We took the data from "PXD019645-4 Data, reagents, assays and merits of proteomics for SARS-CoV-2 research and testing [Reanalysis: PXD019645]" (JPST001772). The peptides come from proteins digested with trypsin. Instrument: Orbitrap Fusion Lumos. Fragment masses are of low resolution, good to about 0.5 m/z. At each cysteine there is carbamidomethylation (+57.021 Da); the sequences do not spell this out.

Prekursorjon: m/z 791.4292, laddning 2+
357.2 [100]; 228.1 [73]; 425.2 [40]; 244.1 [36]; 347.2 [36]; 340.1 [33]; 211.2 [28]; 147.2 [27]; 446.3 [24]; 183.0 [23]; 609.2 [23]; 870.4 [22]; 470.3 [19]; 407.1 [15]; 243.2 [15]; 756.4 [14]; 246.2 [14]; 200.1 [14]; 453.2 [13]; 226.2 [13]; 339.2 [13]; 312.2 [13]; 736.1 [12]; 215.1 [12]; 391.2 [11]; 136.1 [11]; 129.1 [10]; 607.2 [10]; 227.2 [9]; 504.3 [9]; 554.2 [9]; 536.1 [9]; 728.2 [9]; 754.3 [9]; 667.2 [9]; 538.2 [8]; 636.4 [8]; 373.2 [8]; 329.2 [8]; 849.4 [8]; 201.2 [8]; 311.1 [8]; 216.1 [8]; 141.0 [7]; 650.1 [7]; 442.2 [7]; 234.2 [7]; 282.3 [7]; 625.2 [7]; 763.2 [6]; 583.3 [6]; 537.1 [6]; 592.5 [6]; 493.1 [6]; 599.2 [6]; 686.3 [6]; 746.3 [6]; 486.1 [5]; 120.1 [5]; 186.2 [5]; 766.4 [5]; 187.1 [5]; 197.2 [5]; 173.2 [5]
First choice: LNELLENFYVTVK
Chance of being right: 0.99
Modified residues: none; Mass error: -0.7 ppm; Bond coverage: 11 of 12; Residues whose order the peaks leave open: L1-N2
Identified fragments:
Imm-F 120.1
y1-H2O 129.1
Imm-Y 136.1
y1 147.2
a2 200.1
b2-NH3 211.2
b2 228.1
y2 246.2
b3-H2O 339.2
b3-NH3 340.1
y3 347.2
b3 357.2
a4 442.2
y4 446.3
b4-NH3 453.2
b4 470.3
b5 583.3
y5 609.2
y6 756.4
y7 870.4